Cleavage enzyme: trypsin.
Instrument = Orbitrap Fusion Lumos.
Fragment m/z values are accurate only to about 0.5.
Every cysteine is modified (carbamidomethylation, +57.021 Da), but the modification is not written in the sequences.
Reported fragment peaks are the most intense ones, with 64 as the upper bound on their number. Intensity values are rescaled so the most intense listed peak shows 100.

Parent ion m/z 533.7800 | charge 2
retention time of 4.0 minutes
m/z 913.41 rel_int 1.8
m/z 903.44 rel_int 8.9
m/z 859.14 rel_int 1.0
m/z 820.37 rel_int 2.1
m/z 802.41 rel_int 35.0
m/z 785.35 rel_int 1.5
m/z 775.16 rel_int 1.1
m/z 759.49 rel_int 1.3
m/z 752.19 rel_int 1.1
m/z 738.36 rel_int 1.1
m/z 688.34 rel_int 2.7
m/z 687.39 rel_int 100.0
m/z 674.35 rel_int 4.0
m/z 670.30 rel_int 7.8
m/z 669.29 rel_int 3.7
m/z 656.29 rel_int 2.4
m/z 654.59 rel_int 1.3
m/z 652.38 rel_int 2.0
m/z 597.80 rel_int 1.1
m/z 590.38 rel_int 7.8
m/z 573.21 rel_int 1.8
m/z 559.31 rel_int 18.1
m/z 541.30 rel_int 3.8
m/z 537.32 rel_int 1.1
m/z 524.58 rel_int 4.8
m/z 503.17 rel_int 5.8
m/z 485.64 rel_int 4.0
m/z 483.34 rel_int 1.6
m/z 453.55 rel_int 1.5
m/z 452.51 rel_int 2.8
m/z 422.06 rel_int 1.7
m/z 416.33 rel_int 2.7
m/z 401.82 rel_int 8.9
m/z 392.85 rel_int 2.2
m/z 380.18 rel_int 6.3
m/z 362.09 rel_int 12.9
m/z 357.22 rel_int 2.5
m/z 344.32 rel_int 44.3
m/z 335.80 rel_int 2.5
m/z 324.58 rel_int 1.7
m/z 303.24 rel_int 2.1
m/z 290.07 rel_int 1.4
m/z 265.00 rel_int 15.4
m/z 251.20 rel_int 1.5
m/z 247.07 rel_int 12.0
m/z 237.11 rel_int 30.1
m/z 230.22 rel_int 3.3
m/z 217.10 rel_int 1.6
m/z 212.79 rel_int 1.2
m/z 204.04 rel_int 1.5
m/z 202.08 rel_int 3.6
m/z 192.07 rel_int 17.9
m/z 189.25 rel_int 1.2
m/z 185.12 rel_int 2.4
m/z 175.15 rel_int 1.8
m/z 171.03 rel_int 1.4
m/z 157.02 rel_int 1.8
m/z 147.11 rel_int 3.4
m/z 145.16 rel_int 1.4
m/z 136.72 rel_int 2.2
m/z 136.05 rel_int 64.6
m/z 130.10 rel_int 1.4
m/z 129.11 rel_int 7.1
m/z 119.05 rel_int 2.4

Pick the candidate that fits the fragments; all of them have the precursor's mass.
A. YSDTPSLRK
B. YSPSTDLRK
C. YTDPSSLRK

The peptide is YTDPSSLRK (C).

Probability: 0.99
Ions assigned: 147.11 = y(1)+, 303.24 = y(2)+, 416.33 = y(3)+, 503.17 = y(4)+, 590.38 = y(5)+, 687.39 = y(6)+, 344.32 = y(6)++, 802.41 = y(7)+, 401.82 = y(7)++, 903.44 = y(8)+, 265.00 = b(2)+, 380.18 = b(3)+, 129.11 = y(1)-H2O+, 669.29 = y(6)-H2O+, 670.30 = y(6)-NH3+, 247.07 = b(2)-H2O+, 362.09 = b(3)-H2O+, 237.11 = a(2)+, 688.34 = y(6)+ isotope